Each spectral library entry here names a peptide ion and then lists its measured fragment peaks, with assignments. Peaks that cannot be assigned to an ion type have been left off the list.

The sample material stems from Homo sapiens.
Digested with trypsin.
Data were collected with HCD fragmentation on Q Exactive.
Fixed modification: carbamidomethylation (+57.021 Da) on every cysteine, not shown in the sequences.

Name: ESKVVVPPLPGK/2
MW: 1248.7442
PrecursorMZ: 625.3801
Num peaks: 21
129.102 82 y1-H2O
130.086 13 y1-NH3
147.112 18 y1
186.124 7 y2-H2O
204.134 10 y2
216.134 6 SK internal
301.186 69 y3
308.196 17 PPL internal
327.166 9 b3-H2O
426.234 26 b4-H2O
444.245 16 b4
511.322 6 y5
525.302 13 b5-H2O
543.313 10 b5
608.376 100 y6
642.380 10 b6
707.443 18 y7
806.511 20 y8
905.581 14 y9
931.559 7 b9-H2O
949.569 9 b9
Estimated confidence: confident, 99%

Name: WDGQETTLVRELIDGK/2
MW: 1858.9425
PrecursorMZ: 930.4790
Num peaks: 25
102.055 13 immonium E
129.102 55 y1-H2O
130.086 11 y1-NH3
147.113 22 y1
159.091 59 immonium W
186.124 13 y2-H2O
204.134 100 y2
301.114 12 DGQ internal
319.161 68 y3
432.244 25 y4
779.923 62 y14++
828.920 24 b14++
830.472 27 y7
837.437 44 y15++
921.478 18 precursor-H2O++
921.967 60 precursor-NH3++
1042.618 24 y9
1143.670 32 y10
1244.719 40 y11
1373.760 25 y12
1428.711 11 b12
1541.800 15 b13
1542.801 15 b13 M+1
1656.825 28 b14
1673.868 14 y15
Estimated confidence: confident, 99%

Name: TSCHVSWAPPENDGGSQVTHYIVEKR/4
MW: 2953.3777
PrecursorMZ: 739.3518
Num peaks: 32
110.071 13 immonium H
159.091 8 immonium W
175.119 16 y1
303.213 23 y2
324.154 7 PPE internal
432.255 6 y3
472.768 7 y7++
486.176 9 b4
531.323 9 y4
553.223 9 PPEND internal
557.250 5 a5
585.243 17 b5
643.652 13 y17+++
644.407 16 y5
672.275 9 b6
676.002 100 y18+++
737.391 19 y13++
794.906 8 y14++
807.469 24 y6
840.342 12 b7-H2O
851.926 19 y15++
858.354 12 b7
901.395 8 a8
907.442 6 y16-H2O++
911.380 20 b8-H2O
916.446 10 y16++
929.390 51 b8
944.530 16 y7
956.465 9 y17-NH3++
964.974 50 y17++
1013.500 24 y18++
1045.577 17 y8
Estimated confidence: confident, 99%

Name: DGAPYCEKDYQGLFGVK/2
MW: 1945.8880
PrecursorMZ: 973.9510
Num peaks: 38
120.081 7 immonium F
129.102 21 y1-H2O
130.086 9 y1-NH3
136.075 6 immonium Y
147.112 18 y1
173.055 16 b2
233.128 12 PY-CO internal
244.092 11 b3
246.180 6 y2
261.123 9 PY internal
303.202 20 y3
341.145 6 b4
421.153 11 PYC internal
450.270 23 y4
550.195 10 PYCE internal
620.374 14 y6
678.294 7 PYCEK internal
692.778 5 b12++
722.349 21 y12++
748.434 6 y7
793.314 5 PYCEKD internal
803.878 8 y13++
843.399 6 y14-H2O++
843.902 6 y14-H2O++ M+1
852.406 100 y14++
887.922 7 y15++
911.497 18 y8
916.435 19 y16++
964.938 6 precursor-H2O++
965.442 9 precursor-NH3++
1026.522 25 y9
1036.395 6 b9
1154.617 22 y10
1199.453 5 b10
1283.659 14 y11
1443.688 19 y12
1606.750 10 y13
1703.808 9 y14
Estimated confidence: confident, 99%